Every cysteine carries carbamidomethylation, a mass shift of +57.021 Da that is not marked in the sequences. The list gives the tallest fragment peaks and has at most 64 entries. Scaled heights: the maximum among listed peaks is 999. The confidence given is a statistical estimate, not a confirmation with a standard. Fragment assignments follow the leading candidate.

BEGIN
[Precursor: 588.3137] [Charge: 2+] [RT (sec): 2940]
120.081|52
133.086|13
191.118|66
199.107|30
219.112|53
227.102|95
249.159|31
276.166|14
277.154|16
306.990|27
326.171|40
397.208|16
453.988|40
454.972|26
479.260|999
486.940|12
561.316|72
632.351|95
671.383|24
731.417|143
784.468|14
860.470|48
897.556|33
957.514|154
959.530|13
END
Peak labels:
276.166,y2 +TR
561.316,y4 +WV
632.351,y5 +A
731.417,y6 +V
957.514,y8 +PE
479.260,y8++
219.112,b2 +FA
191.118,a2
199.107,PE-CO internal
227.102,PE internal
326.171,PEV internal
397.208,APEV internal
120.081,imm F
Match: FAPEVAWVTR (99%)
Modifications: none | Formula: C56H82N14O14 | Precursor error: -0.5 ppm | Matched intensity: 86% | Backbone bonds with an ion: 5 of 9 | Residues whose order the peaks leave open: F1-A2, P3-E4, W7-V8, T9-R10

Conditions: Organism(s): Homo sapiens. Acquired with HCD fragmentation.